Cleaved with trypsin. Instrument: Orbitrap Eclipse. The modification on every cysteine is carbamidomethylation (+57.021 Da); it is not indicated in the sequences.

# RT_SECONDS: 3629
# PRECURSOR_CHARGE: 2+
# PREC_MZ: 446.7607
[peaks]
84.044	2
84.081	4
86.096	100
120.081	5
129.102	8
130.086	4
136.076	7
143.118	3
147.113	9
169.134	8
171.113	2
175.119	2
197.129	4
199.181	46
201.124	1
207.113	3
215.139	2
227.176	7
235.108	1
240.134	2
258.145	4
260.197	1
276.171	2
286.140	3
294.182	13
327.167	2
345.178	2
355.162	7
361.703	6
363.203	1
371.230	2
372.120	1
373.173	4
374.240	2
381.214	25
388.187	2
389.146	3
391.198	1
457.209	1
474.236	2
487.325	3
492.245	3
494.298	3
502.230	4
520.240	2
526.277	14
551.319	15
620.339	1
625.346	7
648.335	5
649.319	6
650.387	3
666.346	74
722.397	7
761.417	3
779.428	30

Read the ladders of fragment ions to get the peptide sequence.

Given a precursor m/z of 446.7607 and a charge of 2+, the neutral mass equals 891.507 Da.

y series, reading in from the C-terminus, initial value water plus a proton (19.018):
y1 147.113: +128.095 = K
y2 294.182: +147.069 = F
y3 381.214: +87.032 = S
y4 494.298: +113.084 = L/I
y5 551.319: +57.021 = G
y6 666.346: +115.027 = tentatively D
y7 779.428: +113.082 = L/I
From: last y ion; to: whole peptide (MH+); difference: 113.09 = L/I

From these steps alone: LL[gap 115.027]GLSFK. Leu and Ile weigh the same, so both are written L.

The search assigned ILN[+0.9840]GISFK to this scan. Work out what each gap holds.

Gap 115.027 -> N[+0.9840] (115.027)
Calculated mass 891.507 Da; observed 891.507 Da.

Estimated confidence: very strong, 99%
Fragment assignments: 86.096 (immonium L/I), 666.346 (y6), 199.181 (a2), 779.428 (y7), 381.214 (y3), 551.319 (y5), 294.182 (y2), 147.113 (y1), 129.102 (y1-H2O), 227.176 (b2), 649.319 (y6-NH3), 648.335 (y6-H2O), 120.081 (immonium F), 84.081 (immonium K-NH3), 130.086 (y1-NH3), 373.173 (N[+0.9840]GIS internal), 258.145 (GIS internal), 494.298 (y4), 286.140 (LN[+0.9840]G internal), 143.118 (GI-CO internal), 761.417 (y7-H2O), 207.113 (SF-CO internal), 276.171 (y2-H2O), 240.134 (GIS-H2O internal), 171.113 (GI internal), 363.203 (y3-H2O), 201.124 (IS internal), 235.108 (SF internal)